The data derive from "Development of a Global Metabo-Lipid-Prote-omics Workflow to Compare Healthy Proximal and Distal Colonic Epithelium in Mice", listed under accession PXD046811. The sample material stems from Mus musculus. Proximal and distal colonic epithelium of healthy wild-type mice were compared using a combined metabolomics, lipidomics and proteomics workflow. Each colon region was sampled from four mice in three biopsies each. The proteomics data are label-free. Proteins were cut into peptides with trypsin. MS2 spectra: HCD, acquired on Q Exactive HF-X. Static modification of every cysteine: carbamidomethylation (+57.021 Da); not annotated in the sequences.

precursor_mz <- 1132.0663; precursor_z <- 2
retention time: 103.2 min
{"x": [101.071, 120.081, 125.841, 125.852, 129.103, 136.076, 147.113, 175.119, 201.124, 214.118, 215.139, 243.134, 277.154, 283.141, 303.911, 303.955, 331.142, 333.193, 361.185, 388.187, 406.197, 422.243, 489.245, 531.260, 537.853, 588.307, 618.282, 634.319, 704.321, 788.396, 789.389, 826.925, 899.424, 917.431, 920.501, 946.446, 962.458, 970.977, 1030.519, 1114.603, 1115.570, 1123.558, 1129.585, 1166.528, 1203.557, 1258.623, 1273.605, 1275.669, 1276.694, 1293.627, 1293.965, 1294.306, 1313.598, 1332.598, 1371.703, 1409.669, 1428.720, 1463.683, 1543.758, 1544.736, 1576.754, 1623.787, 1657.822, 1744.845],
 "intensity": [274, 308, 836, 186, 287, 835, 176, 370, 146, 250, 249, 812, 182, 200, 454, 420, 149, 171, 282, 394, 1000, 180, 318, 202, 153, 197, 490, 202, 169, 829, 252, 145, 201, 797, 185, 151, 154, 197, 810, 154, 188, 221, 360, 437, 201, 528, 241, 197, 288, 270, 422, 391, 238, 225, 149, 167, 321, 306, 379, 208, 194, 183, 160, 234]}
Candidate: ELYLSNN(deam)GIEVIEGLENNNK - probable
Formula: C97H155N25O37
Calculated mass: 2262.1016 Da
Cleavages seen: 15 of 19
Source protein: Protein phosphatase 1 regulatory subunit 7 (Ppp1r7, Q3UM45)
Position in protein: 257-276
Observed mass: 2262.118 Da
Residues the ladder does not order: E1-L2, G14-L15
Peak annotations:
y1: 147.11
y4: 489.25
y5: 618.28
y7: 788.40
y8: 917.43
y9: 1030.52
y10: 1129.59
y11: 1258.62
y12: 1371.70
y13: 1428.72
y14: 1543.76
y15: 1657.82
y16: 1744.85
b2: 243.13
b3: 406.20
y1-H2O: 129.10
y8-H2O: 899.42
b3-H2O: 388.19
b5-H2O: 588.31
a2: 215.14
prec-NH3++: 1123.56
int. LS: 201.12
int. LY: 277.15
Imm-Y: 136.08